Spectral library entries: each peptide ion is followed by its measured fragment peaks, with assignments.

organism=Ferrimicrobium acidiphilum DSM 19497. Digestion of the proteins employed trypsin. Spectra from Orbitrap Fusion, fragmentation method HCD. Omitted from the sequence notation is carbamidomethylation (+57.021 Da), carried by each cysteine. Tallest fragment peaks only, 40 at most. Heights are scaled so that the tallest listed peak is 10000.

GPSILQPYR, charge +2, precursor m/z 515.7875
676.378[10000] (y5)
876.493[5688] (y7)
563.294[5366] (y4)
435.235[5029] (y3)
789.461[2915] (y6)
242.114[2366] (b3)
127.086[2036] (a2)
155.081[1920] (b2)
327.203[1674] (a4)
337.187[1637] (b4-H2O)
309.192[1575]
224.103[1151] (b3-H2O)
487.277[1118] (y8 2+)
450.271[953] (b5-H2O)
440.287[781] (a5)
355.198[760] (b4)
545.284[735] (y4-H2O)
175.119[674] (y1)
802.478[660]
546.271[629] (y4-NH3)
776.430[578]
506.783[575] (parent-H2O 2+)
547.321[568]
775.427[510]
660.402[482]
917.501[468]
429.745[405] (y7-H2O 2+)
173.129[403]
513.316[403]
506.274[390]
418.209[377] (y3-NH3)
296.197[358]
468.282[357] (b5)
422.277[351]
596.341[335] (b6)
229.118[333]
197.092[324]
338.186[320] (y2)
300.156[304]
731.443[297]
Match confidence: confident

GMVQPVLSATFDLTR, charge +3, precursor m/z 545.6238
504.279[10000] (y4)
651.348[9668] (y5)
752.396[9258] (y6)
910.465[6406] (y8)
1023.548[5879] (y9)
823.434[3687] (y7)
189.069[3433] (b2)
197.128[3296] (int. PV)
389.252[3103] (y3)
665.866[3044] (y12-H2O 2+ iso1)
610.343[3022] (y11 2+)
228.134[2961] (int. VQ)
601.835[2898] (y11-H2O 2+ iso1)
1005.544[2695] (y9-H2O)
288.138[2637] (b3)
601.333[2637] (y11-H2O 2+)
892.455[2520] (y8-H2O)
169.133[2499] (int. PV-CO)
665.365[2350] (y12-H2O 2+)
161.075[2317] (a2)
645.332[2255]
612.320[2253] (b6)
1024.564[2195]
310.214[1848] (int. PVL)
725.408[1614] (b7)
656.860[1541]
1219.681[1504] (y11)
416.196[1432] (b4)
808.398[1367]
656.359[1307]
326.179[1294] (y5 2+)
175.119[1268] (y1)
221.130[1123]
921.489[1083]
376.699[985] (y6 2+)
136.076[936]
276.168[898] (y2)
446.727[898] (y8-H2O 2+)
424.256[837] (int. VQPV)
453.753[829]
Match confidence: confident

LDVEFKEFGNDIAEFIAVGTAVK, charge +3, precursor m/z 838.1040
1105.629[10000] (y11)
645.396[8296] (y7)
1294.600[6221] (b11)
905.548[6162] (y9)
758.481[5723] (y8)
1034.592[5581] (y10)
647.805[4661] (b11 2+)
475.289[3586] (y5)
574.358[3557] (y6)
804.887[2251] (b14 2+ iso1)
173.405[2067]
804.388[2047] (b14 2+)
1008.512[1543] (b8)
690.345[1511]
229.118[1510] (b2)
1029.048[1494]
861.443[1379] (b7)
1408.695[1377]
1407.678[1295] (b12)
877.929[1259] (b15 2+)
1151.540[1256]
1047.561[1178]
740.365[1172]
967.422[1145]
1607.752[1118] (b14)
418.267[1054] (y4)
457.230[1046] (b4)
1479.723[1027] (b13 iso1)
1066.485[1014]
910.496[945]
1478.723[916] (b13)
328.187[896] (b3)
604.302[887] (b5)
909.499[862]
201.123[857] (a2)
1181.538[848]
1048.046[803]
1093.560[746]
276.135[721]
638.793[707] (b11-H2O 2+)
Match confidence: confident